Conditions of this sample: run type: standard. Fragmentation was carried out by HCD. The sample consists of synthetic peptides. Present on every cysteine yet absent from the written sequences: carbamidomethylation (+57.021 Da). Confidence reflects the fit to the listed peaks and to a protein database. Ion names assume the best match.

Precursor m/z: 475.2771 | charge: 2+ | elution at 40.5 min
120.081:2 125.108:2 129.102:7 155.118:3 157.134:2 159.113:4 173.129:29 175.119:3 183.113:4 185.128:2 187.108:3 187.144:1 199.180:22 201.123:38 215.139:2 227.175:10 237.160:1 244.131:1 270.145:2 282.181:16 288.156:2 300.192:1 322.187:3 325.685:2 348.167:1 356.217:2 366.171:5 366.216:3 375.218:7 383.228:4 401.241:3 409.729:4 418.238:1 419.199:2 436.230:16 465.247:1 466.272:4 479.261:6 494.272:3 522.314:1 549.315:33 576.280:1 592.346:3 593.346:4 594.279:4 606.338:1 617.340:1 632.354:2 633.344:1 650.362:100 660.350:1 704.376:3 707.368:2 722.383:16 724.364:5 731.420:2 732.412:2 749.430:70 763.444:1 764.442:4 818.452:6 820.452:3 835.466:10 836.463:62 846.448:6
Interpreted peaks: {"y1": 175.119, "y2": 322.187, "y3": 436.230, "y4": 549.315, "y5": 650.362, "y5^2": 325.685, "y6": 749.430, "y6^2": 375.218, "y7": 836.463, "b2": 201.123, "b3": 300.192, "b4": 401.241, "y3-NH3": 419.199, "y5-H2O": 632.354, "y6-H2O": 731.420, "y6-H2O^2": 366.216, "y7-H2O": 818.452, "y7-H2O^2": 409.729, "b2-H2O": 183.113, "b3-H2O": 282.181, "b4-H2O": 383.228, "a2": 173.129, "prec-H2O^2": 466.272, "internal-SV-CO": 159.113, "internal-SV": 187.108, "internal-TL-CO": 187.144, "internal-TL": 215.139, "internal-SVT-H2O": 270.145, "internal-SVT": 288.156, "immonium F": 120.081}
Sequences that fit:
1. LSVTLNFR	0.99
Modified residues: none
Formula: C43H72N12O12
Monoisotopic mass: 948.5393 Da
Error: +0.4 ppm
Intensity explained: 75%
Bond coverage: 7 of 7
Observed mass: 948.540 Da
Order not shown by the fragments: none